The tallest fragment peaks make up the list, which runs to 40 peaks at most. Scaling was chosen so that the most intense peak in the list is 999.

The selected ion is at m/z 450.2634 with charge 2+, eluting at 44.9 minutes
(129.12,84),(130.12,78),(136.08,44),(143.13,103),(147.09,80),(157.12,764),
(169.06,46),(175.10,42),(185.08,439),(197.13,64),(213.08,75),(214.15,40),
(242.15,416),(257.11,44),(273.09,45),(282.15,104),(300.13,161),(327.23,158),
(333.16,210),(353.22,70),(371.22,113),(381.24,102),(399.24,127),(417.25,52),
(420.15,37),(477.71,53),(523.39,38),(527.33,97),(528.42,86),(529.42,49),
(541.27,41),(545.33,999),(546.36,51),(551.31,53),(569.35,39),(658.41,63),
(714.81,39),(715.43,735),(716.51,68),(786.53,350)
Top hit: LAGLPDSVK [99%]
Monoisotopic mass: 898.5124 Da
Error: -0.2 ppm
Explained intensity: 73%
Bond coverage: 6 of 8
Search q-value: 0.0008
Precursor neutral mass: 898.512 Da
Peak assignments: 147.09: y1; 333.16: y3; 545.33: y5; 273.09: y5++; 658.41: y6; 715.43: y7; 786.53: y8; 185.08: b2; 242.15: b3; 129.12: y1-H2O; 527.33: y5-H2O; 157.12: a2; 327.23: a4; 546.36: y5 isotope; 716.51: y7 isotope

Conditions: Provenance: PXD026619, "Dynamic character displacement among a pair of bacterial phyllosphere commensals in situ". Species in the dataset: Rhizobium sp. Leaf68 and Sphingomonas sp. Leaf257. Protease for the digest: trypsin. Instrument used: Orbitrap Fusion. Fragmentation used: HCD. Fragment masses are of low resolution, good to about 0.5 m/z.